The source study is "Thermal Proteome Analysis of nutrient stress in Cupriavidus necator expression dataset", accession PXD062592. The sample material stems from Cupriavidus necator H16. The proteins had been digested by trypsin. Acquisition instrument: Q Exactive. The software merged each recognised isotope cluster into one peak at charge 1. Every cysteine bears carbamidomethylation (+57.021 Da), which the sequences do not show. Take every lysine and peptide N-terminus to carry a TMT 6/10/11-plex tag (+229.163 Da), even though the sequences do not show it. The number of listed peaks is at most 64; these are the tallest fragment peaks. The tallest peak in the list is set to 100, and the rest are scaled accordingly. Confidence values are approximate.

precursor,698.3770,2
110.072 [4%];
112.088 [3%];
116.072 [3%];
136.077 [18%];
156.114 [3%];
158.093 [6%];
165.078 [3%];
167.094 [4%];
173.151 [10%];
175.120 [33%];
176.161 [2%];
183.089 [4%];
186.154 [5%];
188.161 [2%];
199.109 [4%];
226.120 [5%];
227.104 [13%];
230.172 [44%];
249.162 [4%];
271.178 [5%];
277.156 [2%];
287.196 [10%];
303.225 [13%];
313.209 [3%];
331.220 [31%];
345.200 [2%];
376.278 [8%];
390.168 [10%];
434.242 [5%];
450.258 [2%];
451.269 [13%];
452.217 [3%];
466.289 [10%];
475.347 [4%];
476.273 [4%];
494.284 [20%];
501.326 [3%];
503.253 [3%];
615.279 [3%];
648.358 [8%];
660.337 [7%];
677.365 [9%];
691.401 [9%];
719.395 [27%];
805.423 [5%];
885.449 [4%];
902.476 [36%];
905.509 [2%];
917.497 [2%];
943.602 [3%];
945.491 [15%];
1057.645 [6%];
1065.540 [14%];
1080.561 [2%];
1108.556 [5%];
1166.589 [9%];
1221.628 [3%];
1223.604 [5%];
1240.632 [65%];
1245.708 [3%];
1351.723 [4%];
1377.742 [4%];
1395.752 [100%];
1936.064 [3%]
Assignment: TYPGAPEYLR - very high
Mods: only the fixed ones
Elemental formula: C62[13C]4H99N14[15N]O18
Error: -0.2 ppm
Intensity explained: 73%
Backbone bonds with an ion: 8 of 9
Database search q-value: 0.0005
Precursor neutral mass: 1394.739 Da
Fragment assignments:
| m/z | ion |
|---|---|
| 175.12 | y1 |
| 451.27 | y3 |
| 677.37 | y5 |
| 805.42 | y7 |
| 902.48 | y8 |
| 1065.54 | y9 |
| 331.22 | b1 |
| 494.28 | b2 |
| 648.36 | b4 |
| 719.40 | b5 |
| 945.49 | b7 |
| 1108.56 | b8 |
| 158.09 | y1-NH3 |
| 271.18 | y2-NH3 |
| 434.24 | y3-NH3 |
| 660.34 | y5-NH3 |
| 885.45 | y8-NH3 |
| 476.27 | b2-H2O |
| 303.23 | a1 |
| 466.29 | a2 |
| 691.40 | a5 |
| 917.50 | a7 |
| 1080.56 | a8 |
| 1395.75 | precursor |
| 199.11 | internal PE-CO |
| 226.12 | internal PGA |
| 227.10 | internal PE |
| 249.16 | internal YL-CO |
| 277.16 | internal YL |
| 390.17 | internal PEY |
| 452.22 | internal PGAPE |
| 503.25 | internal PEYL |
| 615.28 | internal PGAPEY |
| 112.09 | imm. R-NH3 |
| 136.08 | imm. Y |
| 230.17 | cleaved tag |